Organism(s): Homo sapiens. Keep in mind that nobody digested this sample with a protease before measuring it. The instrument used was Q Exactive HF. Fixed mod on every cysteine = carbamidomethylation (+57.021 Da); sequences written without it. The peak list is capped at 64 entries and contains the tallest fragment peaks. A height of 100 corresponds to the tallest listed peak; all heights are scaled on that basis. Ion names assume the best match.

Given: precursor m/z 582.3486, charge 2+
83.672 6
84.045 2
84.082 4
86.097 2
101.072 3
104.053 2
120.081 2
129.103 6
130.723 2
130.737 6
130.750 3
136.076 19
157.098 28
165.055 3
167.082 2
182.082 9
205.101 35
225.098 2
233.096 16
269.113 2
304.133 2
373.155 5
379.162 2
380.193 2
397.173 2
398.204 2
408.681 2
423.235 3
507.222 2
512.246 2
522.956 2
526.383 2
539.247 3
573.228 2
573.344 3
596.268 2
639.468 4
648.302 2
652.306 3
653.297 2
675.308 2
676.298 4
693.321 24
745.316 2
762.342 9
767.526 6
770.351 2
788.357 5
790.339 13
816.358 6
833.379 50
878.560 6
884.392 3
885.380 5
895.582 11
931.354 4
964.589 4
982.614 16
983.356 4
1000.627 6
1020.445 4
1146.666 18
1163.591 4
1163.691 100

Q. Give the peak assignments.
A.
y(1): 182.082
y(2): 269.113
y(3): 397.173
b(4): 526.383
b(5): 639.468
b(6): 767.526
b(7): 895.582
b(8): 982.614
y(3)-H2O: 379.162
y(4)-H2O: 507.222
b(7)-NH3: 878.560
prec-H2O++: 573.344
prec: 1163.691
immonium Q-NH3: 84.045
immonium K-NH3: 84.082
immonium L/I: 86.097
immonium Q: 101.072
immonium Y: 136.076

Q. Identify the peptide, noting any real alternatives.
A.
#1 RKLKIQQSY - firm, 98%

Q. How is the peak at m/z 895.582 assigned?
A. The ion at m/z 895.582 is b(7), corresponding to the first 7 residues (RKLKIQQ), charge 1+.

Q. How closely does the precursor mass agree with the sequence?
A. That is an error of +0.3 ppm, since the calculated m/z is 582.3484.